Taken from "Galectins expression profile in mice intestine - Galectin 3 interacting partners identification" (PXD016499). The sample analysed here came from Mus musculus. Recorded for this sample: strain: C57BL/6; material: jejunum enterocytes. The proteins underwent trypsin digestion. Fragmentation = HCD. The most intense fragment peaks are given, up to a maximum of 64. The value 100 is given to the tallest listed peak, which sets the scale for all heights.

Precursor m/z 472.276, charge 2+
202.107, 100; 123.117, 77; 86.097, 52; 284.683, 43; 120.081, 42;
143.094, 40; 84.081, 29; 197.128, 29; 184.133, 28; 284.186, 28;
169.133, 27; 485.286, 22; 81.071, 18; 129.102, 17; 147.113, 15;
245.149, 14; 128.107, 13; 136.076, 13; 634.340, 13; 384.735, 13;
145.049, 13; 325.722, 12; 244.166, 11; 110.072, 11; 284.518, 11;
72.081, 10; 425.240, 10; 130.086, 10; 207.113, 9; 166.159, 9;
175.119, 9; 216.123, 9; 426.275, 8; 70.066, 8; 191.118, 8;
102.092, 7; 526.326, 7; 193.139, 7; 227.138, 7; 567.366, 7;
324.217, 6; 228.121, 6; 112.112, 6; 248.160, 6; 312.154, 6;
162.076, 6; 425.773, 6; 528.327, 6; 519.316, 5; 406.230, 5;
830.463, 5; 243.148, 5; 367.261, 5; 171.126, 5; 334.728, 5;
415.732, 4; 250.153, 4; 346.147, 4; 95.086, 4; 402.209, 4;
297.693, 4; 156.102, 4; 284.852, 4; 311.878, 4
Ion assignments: none
Interpretation: no confident match